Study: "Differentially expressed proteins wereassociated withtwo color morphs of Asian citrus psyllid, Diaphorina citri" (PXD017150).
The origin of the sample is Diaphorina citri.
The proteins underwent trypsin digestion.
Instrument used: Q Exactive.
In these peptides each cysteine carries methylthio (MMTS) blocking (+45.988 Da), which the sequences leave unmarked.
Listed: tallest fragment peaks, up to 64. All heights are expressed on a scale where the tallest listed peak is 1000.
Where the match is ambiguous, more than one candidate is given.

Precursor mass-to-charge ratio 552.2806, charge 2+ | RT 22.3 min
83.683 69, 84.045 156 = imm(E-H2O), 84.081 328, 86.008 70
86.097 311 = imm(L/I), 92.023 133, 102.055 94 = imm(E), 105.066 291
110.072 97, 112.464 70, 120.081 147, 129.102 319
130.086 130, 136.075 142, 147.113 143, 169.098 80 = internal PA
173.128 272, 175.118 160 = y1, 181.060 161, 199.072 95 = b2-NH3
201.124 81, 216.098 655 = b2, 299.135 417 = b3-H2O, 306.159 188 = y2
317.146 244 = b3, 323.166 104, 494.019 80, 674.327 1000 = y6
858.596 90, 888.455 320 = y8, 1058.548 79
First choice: SQTLPAAEMR [99%]
Mods: none
Calculated monoisotopic mass: 1102.5441 Da
Precursor mass error: +2.3 ppm
Matched intensity: 57%
Bond coverage: 5 of 9
Protein: Spectrin beta chain (LOC103507435, A0A1S3CZ92)
Protein positions: 2277-2286
Observed mass: 1102.547 Da